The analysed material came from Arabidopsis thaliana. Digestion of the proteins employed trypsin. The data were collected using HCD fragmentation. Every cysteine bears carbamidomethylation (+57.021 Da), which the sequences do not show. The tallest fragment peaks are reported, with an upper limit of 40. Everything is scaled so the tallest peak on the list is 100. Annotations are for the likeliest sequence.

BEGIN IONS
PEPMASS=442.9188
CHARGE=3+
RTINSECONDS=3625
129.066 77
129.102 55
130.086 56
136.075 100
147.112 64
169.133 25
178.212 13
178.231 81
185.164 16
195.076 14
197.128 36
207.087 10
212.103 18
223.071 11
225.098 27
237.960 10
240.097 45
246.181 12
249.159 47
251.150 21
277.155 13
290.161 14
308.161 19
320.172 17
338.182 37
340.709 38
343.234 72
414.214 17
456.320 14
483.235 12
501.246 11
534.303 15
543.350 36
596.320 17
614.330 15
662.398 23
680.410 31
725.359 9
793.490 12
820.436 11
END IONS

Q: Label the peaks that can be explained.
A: 147.112: y1 +K | 246.181: y2 +V | 343.234: y3 +P | 456.320: y4 +L | 543.350: y5 +S | 680.410: y6 +H | 340.709: y6++ | 793.490: y7 +L | 129.102: y1-H2O | 130.086: y1-NH3 | 662.398: y6-H2O | 240.097: b2-H2O | 169.133: internal PV-CO | 197.128: internal PV | 207.087: internal HS-H2O | 225.098: internal HS | 249.159: internal IY-CO | 251.150: internal LH | 277.155: internal IY | 320.172: internal LHS-H2O | 338.182: internal LHS | 414.214: internal YLH | 501.246: internal YLHS | 136.075: imm. Y

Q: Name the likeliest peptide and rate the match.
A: EQIYLHSLPVK
Match probability: 0.99
Other contenders: none found

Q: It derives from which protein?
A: Small ribosomal subunit protein uS5y/uS5u/uS5v (RPS2B, Q93VB8), residues 72 to 82; the same sequence is also encoded elsewhere (other genes: 14).

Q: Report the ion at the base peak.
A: You are looking at imm. Y at m/z 136.075, which corresponds to the immonium ion of tyrosine.